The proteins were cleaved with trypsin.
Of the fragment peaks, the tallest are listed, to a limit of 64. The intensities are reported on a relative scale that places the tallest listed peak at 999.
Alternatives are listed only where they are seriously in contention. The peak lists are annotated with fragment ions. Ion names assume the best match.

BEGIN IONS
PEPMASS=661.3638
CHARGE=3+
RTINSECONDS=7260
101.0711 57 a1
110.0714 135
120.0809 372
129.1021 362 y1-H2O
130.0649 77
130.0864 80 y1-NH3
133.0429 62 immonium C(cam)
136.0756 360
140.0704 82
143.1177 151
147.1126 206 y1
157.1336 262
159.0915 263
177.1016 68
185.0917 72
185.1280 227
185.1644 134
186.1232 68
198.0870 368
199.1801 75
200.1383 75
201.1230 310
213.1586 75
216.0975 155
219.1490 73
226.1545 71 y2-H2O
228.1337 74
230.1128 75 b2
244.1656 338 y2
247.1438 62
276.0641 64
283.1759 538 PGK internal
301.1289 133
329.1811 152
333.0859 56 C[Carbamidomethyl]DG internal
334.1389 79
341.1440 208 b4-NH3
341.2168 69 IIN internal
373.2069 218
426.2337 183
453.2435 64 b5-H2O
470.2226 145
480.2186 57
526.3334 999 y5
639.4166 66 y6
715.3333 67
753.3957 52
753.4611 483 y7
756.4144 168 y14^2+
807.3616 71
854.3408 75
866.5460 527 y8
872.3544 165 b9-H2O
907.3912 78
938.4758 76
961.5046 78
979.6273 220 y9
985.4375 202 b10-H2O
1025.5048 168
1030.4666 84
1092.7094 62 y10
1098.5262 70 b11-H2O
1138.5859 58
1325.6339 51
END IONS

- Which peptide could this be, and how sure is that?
  * QTAGIC[Carbamidomethyl]DGSLIINLPGKPK (confidence 99%)